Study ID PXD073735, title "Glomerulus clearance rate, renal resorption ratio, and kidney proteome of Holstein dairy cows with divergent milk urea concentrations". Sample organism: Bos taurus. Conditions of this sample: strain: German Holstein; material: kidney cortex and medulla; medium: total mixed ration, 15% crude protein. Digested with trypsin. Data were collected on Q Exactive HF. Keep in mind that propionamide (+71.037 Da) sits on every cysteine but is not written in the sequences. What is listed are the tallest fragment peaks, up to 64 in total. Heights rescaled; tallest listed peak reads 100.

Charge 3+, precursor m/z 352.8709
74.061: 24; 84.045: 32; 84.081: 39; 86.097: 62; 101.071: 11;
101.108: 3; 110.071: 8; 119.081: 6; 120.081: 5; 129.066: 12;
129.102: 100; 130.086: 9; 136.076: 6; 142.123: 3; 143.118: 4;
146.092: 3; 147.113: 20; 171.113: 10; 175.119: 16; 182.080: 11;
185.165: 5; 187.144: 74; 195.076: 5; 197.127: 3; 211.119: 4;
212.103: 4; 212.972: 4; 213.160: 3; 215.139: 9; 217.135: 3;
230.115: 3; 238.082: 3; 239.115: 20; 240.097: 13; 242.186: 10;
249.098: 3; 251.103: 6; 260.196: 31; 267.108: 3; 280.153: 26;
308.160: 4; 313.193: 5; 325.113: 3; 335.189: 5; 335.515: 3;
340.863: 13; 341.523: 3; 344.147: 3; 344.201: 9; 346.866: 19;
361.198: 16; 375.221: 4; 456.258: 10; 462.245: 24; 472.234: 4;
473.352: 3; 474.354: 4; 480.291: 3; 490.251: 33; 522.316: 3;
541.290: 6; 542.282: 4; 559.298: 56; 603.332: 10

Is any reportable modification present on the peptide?
No, nothing to report.

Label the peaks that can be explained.
74.06 is T immonium, 84.05 is Q-NH3 immonium, 84.08 is K-NH3 immonium, 86.10 is L/I immonium, 101.07 is a(1), 101.11 is K immonium, 175.12 is y(1), 239.12 is b(2)-H2O, 240.10 is b(2)-NH3, 280.15 is y(4)²⁺, 344.20 is y(5)²⁺, 346.87 is p-H2O³⁺, 361.20 is y(2), 456.26 is y(7)-NH3²⁺, 462.25 is y(3), 480.29 is b(4)-H2O, 541.29 is y(4)-H2O, 559.30 is y(4)

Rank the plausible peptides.
QQLKPTWR
Posterior probability: 99%

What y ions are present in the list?
y1, y2, y3, y4 and y5.

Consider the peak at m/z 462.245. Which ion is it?
m/z 462.245 represents y(3), namely the last 3 residues (TWR), charge 1+.